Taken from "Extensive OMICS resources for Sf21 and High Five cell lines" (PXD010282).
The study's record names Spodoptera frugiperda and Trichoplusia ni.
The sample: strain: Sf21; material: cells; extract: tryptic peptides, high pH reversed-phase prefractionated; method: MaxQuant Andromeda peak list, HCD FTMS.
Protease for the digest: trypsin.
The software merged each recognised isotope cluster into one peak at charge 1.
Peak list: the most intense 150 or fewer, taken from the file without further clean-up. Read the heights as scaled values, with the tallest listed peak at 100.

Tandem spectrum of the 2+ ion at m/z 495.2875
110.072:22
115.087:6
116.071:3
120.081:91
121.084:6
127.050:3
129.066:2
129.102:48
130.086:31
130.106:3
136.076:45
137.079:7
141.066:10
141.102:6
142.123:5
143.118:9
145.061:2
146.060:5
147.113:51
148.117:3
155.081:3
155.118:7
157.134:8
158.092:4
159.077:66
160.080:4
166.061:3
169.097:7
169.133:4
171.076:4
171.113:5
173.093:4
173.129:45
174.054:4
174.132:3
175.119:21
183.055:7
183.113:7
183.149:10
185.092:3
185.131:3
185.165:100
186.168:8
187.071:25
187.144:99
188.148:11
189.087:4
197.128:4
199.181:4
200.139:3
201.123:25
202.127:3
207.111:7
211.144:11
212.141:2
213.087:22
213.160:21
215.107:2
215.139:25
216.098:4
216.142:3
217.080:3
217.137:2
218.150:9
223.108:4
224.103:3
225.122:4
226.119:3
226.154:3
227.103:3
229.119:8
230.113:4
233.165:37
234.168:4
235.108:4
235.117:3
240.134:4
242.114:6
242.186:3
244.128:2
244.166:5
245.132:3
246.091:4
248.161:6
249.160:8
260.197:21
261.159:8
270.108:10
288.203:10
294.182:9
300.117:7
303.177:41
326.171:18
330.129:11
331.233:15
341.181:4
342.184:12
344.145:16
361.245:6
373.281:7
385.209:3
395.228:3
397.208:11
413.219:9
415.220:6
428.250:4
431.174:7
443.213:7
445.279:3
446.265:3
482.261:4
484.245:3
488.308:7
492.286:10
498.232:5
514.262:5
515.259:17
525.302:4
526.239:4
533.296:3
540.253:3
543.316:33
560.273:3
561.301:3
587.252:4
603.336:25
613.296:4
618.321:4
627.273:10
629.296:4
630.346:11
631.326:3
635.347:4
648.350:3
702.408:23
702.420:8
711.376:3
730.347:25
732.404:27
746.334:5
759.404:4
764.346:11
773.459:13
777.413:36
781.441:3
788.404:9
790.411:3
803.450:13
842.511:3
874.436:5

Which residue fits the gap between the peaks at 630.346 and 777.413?
The gap amounts to 147.067; the matching residue is phenylalanine (F) at residue mass 147.068.

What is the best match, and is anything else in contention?
* VIFSPDLAK (0.99)

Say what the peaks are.
147.113 y1, 218.150 y2, 331.233 y3, 446.265 y4, 543.316 y5, 630.346 y6, 777.413 y7, 213.160 b2, 129.102 y1-H2O, 130.086 y1-NH3, 200.139 y2-H2O, 201.123 y2-NH3, 428.250 y4-H2O, 525.302 y5-H2O, 759.404 y7-H2O, 185.165 a2, 300.117 int SPD, 326.171 int PDL, 397.208 int PDLA, 120.081 imm. F, 121.084 imm. F isotope, 130.106 y1-H2O isotope, 148.117 y1 isotope, 186.168 a2 isotope, 202.127 y2-NH3 isotope

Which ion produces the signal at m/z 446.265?
The signal at m/z 446.265 corresponds to y4, namely the last 4 residues (DLAK), charge 1+.

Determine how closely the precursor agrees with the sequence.
Error +1.1 ppm vs. calculated m/z 495.2869.

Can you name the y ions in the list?
y1, y2, y3, y4, y5, y6 and y7.

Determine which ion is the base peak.
It is a2 at m/z 185.165: the first 2 residues (VI), charge 1+, minus CO.